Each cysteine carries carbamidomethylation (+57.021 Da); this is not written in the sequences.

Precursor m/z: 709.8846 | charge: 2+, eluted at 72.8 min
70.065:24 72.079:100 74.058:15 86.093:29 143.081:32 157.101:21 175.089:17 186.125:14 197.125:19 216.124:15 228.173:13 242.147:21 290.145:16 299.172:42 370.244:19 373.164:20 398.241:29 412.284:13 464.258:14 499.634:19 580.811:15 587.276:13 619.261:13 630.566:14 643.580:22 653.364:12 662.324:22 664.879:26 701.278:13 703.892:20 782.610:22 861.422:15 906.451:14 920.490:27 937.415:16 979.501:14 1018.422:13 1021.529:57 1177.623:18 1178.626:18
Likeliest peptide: AAVGVTDEVLAFAR (90%)
Theoretical neutral mass: 1417.7565 Da
Share of listed intensity explained: 45%
Bond coverage: 6 of 13
Observed mass: 1417.755 Da
Matched peaks: Imm-V 72.079, b2 143.081, b3 242.147, b4 299.172, a5 370.244, b5 398.241, y4 464.258, y11-NH3++ 580.811, y8 920.490, y9 1021.529, y11 1177.623, y11 isotope 1178.626

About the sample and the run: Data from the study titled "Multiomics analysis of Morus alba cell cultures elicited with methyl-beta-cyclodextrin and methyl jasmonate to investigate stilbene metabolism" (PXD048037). Sample: Morus alba. Lyophilized cells washed, phenol protein extraction, methanol/ammonium acetate precipitation, trypsin digestion, C18 cleanup; Agilent 1290 UHPLC with AdvanceBio Peptide mapping column, 3-40% ACN gradient, 6550 iFunnel Q-TOF, Auto MS/MS top 20, label-free. The sample: material: suspension culture cells; extract: total protein, phenol extraction, tryptic digest; time: 24 h. Proteolytic enzyme: trypsin. The mass spectrometer used was 6550 iFunnel Q-TOF LC/MS, with CID as the fragmentation method.